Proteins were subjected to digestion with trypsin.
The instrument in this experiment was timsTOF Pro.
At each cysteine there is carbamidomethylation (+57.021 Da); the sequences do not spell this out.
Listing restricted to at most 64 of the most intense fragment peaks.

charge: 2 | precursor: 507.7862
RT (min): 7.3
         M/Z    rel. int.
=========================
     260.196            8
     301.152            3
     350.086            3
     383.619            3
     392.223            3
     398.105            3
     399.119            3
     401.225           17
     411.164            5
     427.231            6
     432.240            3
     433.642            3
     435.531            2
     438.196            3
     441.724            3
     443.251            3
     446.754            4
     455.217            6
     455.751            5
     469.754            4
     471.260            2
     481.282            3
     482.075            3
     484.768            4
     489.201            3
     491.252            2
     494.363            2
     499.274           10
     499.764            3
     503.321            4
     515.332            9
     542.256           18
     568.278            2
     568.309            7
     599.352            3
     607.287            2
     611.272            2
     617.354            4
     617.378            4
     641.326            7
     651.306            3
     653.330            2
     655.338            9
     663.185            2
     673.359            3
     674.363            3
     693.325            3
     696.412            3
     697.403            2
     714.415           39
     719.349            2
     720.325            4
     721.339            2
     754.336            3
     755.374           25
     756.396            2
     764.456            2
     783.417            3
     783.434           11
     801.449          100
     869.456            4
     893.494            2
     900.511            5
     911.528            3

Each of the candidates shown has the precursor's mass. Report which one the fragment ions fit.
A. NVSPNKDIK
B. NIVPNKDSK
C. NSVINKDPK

A fits best. In terms of matched b and y ions, the counts are 9 for A, 1 for B and 3 for C.

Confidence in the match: 99%
Assignments:
y2: 260.196
b3: 301.152
y7-H2O^2+: 392.223
y7^2+: 401.225
int(SPNK): 427.231
int(NKDI): 471.260
p-NH3^2+: 499.274
y4: 503.321
int(PNKDI): 568.309
y5-H2O: 599.352
y5: 617.354
y6-H2O: 696.412
y6: 714.415
b7: 755.374
y7-H2O: 783.434
y7: 801.449
y8: 900.511